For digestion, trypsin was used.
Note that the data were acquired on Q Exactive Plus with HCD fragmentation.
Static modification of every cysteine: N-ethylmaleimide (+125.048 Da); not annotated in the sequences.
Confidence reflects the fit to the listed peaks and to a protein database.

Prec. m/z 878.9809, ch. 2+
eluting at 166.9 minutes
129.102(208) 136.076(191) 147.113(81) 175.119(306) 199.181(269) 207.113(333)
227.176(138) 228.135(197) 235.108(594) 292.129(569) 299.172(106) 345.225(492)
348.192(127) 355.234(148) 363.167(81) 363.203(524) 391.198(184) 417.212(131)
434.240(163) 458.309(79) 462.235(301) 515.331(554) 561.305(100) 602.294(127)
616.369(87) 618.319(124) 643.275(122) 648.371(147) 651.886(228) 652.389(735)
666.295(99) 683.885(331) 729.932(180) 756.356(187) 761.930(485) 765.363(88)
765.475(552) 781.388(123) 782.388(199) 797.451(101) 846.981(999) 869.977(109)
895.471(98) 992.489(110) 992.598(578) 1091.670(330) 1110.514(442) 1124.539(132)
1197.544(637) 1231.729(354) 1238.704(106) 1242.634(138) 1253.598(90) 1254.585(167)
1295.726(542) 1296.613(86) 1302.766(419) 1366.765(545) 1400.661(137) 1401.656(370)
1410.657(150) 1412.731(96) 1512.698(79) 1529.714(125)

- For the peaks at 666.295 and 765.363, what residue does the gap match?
  It works out to 99.068, which fits valine (V) (residue mass 99.068).

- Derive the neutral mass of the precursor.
  Mass (neutral) 1755.947 Da, computed as (m/z − 1.00728) × 2.

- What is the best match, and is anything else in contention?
  YAGVAGM(+15.99)VNILHGIGLR [near certain]

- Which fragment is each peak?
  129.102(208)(?) 136.076(191)(Y immonium) 147.113(81)(?) 175.119(306)(y1+) 199.181(269)(int IL-CO) 207.113(333)(a2+)
227.176(138)(int IL) 228.135(197)(int NI) 235.108(594)(b2+) 292.129(569)(b3+) 299.172(106)(int AGVA) 345.225(492)(y3+)
348.192(127)(?) 355.234(148)(?) 363.167(81)(?) 363.203(524)(a4+) 391.198(184)(b4+) 417.212(131)(?)
434.240(163)(a5+) 458.309(79)(y4+) 462.235(301)(b5+) 515.331(554)(y5+) 561.305(100)(?) 602.294(127)(b7-CH4SO+)
616.369(87)(y12-CH4SO++) 618.319(124)(?) 643.275(122)(?) 648.371(147)(y12++) 651.886(228)(y13-CH4SO++) 652.389(735)(y6+)
666.295(99)(b7+) 683.885(331)(y13++) 729.932(180)(y15-CH4SO++) 756.356(187)(?) 761.930(485)(y15++) 765.363(88)(b8+)
765.475(552)(y7+) 781.388(123)(?) 782.388(199)(?) 797.451(101)(y16++) 846.981(999)(precursor-CH4SO++) 869.977(109)(precursor-H2O++)
895.471(98)(?) 992.489(110)(b10+) 992.598(578)(y9+) 1091.670(330)(y10+) 1110.514(442)(?) 1124.539(132)(?)
1197.544(637)(?) 1231.729(354)(y12-CH4SO+) 1238.704(106)(y11+) 1242.634(138)(b12+) 1253.598(90)(?) 1254.585(167)(?)
1295.726(542)(y12+) 1296.613(86)(?) 1302.766(419)(y13-CH4SO+) 1366.765(545)(y13+) 1400.661(137)(?) 1401.656(370)(?)
1410.657(150)(?) 1412.731(96)(b14+) 1512.698(79)(?) 1529.714(125)(?)